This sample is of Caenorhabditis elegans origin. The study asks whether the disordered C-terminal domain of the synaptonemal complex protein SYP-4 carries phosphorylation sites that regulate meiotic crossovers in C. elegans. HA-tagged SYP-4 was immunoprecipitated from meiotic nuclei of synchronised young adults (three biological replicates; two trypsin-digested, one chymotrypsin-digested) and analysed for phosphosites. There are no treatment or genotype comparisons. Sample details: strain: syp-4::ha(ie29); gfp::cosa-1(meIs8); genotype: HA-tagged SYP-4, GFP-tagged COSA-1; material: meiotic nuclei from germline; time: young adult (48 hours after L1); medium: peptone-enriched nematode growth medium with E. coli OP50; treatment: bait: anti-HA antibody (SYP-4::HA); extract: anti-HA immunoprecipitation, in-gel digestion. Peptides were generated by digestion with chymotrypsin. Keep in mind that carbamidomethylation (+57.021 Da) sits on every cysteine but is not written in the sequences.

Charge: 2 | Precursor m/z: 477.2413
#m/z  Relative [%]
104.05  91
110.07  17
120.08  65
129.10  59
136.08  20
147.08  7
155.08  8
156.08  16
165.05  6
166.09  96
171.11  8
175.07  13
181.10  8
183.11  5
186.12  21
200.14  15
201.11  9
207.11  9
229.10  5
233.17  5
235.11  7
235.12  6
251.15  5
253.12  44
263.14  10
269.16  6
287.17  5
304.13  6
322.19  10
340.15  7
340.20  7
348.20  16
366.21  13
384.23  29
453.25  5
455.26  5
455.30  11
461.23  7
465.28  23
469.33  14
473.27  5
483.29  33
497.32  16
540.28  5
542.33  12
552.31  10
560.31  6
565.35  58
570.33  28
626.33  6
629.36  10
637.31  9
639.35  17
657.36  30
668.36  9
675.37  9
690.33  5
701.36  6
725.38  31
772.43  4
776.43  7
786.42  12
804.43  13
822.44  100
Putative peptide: MPGKTVSSF
Conf.: 0.99
Runners-up: none close
Mods: none; Elemental formula: C42H68N10O13S; Theoretical neutral mass: 952.4688 Da; Explained intensity: 55%; Bond coverage: 6 of 8; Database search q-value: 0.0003; Taxon: Caenorhabditis elegans; Measured neutral mass: 952.468 Da; Stretches of unproven order: K4-V6
Annotation:
| m/z | ion |
|---|---|
| 104.05 | immonium M |
| 120.08 | immonium F |
| 147.08 | SS-CO internal |
| 155.08 | PG internal |
| 166.09 | y1 |
| 175.07 | SS internal |
| 186.12 | GK internal |
| 201.11 | a2 |
| 229.10 | b2 |
| 235.11 | y2-H2O |
| 253.12 | y2 |
| 269.16 | GKT-H2O internal |
| 287.17 | GKT internal |
| 340.15 | y3 |
| 384.23 | PGKT internal |
| 483.29 | PGKTV internal |
| 570.33 | PGKTVS internal |
| 668.36 | y6 |
| 701.36 | b7 |
| 725.38 | y7 |
| 804.43 | y8-H2O |
| 822.44 | y8 |